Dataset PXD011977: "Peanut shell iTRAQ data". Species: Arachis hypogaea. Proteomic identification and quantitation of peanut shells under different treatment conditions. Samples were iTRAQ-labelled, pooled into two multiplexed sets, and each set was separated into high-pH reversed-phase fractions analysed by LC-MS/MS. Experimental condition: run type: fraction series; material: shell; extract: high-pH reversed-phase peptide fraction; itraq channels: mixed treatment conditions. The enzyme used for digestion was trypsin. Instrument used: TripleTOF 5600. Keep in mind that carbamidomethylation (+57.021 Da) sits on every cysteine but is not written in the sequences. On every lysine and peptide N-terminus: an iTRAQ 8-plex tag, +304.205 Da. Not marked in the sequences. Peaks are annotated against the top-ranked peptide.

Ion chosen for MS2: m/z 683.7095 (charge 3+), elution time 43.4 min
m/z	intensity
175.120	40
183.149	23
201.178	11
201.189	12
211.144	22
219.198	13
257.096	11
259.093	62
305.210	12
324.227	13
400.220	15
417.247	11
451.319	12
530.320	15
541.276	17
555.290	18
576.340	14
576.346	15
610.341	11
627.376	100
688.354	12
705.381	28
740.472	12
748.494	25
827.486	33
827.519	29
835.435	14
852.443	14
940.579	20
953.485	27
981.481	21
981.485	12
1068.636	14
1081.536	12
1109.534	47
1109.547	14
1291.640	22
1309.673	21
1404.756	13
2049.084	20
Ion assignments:
175.120 y1
183.149 internal LP-CO
211.144 internal LP
305.210 tag ion
324.227 internal LPI
400.220 y3-NH3
417.247 y3
530.320 y4
555.290 b6++
576.340 b2
627.376 y5
688.354 b3-NH3
705.381 b3
740.472 y6
827.486 y7
835.435 b4-NH3
852.443 b4
940.579 y8
981.485 b5
1068.636 y9
1109.547 b6
1291.640 b8-H2O
1309.673 b8
1404.756 b9-H2O
Sequence: RDEFEQLSLPILER (confidence 0.99)
Mods: only the fixed ones; Precursor error: -6.9 ppm; Intensity explained: 60%; Order not fixed by the main ion series: R1-D2, L12-E13